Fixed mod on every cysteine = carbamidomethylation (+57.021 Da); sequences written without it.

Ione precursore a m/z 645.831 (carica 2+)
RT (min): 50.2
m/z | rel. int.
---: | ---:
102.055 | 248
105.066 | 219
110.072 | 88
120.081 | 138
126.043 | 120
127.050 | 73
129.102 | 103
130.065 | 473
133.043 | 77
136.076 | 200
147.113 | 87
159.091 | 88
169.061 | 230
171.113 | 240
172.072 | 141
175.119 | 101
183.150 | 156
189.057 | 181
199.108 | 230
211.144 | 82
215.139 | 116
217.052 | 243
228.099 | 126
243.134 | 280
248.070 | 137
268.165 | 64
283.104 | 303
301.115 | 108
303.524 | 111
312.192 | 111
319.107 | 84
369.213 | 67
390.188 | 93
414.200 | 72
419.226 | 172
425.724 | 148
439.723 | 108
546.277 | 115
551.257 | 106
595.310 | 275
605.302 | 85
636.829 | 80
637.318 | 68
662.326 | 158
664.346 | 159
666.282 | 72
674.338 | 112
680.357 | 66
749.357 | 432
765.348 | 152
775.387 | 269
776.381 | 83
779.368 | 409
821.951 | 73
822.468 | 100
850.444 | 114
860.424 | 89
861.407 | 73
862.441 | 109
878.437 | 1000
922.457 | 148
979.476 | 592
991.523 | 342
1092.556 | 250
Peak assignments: 175.12 y1 +R, 546.28 y5, 674.34 y6 +Q, 775.39 y7 +T, 922.46 y8 +F, 979.48 y9 +G, 1092.56 y10 +L, 595.31 y11++ +P, 199.11 b2 +TP, 312.19 b3 +L, 369.21 b4 +G, 171.11 a2, 636.83 precursor-H2O++, 637.32 precursor-NH3++, 268.17 internal-PLG, 419.23 internal-LGFT, 120.08 imm. F, 159.09 imm. W
Assignment: TPLGFTQGWGAR [high]
Theoretical neutral mass: 1289.6517 Da
Matched intensity: 28%
Bond coverage: 8 of 11
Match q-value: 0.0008
Measured neutral mass: 1289.647 Da
Order not shown by the fragments: G8-A11

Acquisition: Organism: Cohnella sp. Culture supernatants in LDS buffer, short NuPAGE run, in-gel trypsin digestion; nanoLC C18 110 min gradient on Q Exactive HF-X, positive DDA HCD; MaxQuant LFQ. Experimental condition: strain: 56 VKM B-36720; genome: JAZDQE000000000; material: culture supernatant (secretome); extract: in-gel tryptic digest. Peptides were produced with trypsin as the protease. For these spectra the fragmentation method was HCD.